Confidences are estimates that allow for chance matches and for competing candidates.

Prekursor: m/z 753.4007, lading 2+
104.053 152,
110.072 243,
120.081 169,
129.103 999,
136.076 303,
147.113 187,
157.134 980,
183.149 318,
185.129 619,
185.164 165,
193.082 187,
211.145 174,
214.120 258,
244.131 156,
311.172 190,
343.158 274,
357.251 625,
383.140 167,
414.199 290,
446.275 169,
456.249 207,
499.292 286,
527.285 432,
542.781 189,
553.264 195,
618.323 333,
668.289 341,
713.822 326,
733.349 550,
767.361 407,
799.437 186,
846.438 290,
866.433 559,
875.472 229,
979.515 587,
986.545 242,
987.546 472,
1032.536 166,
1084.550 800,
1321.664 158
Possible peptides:
1. AIADGVIVVDKTMSS (prob. 99%)
Error: +4.1 ppm | Specificity: one end was not made by the enzyme | Order not shown by the fragments: A1-I2, A3-V6, K11-M13
Peak labels: y2 (193.082) | y5 (553.264) | y6 (668.289) | y7 (767.361) | y8 (866.433) | y9 (979.515) | y13 (1321.664) | b2 (185.129) | b6 (527.285) | a2 (157.134) | a6 (499.292) | M immonium (104.053)

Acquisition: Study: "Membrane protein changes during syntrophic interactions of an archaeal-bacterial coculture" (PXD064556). Species in the dataset: Nitratidesulfovibrio vulgaris str. Hildenborough and Methanococcus maripaludis S2. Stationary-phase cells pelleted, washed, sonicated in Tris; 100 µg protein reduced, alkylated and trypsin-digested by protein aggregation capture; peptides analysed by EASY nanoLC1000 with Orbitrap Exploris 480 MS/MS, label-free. Conditions of this sample: treatment: monoculture; material: whole cells; medium: CCMA medium, anaerobic, 37 °C; time: stationary phase. Protein cleavage by trypsin. MS instrument: Orbitrap Exploris 480 | fragmentation: HCD.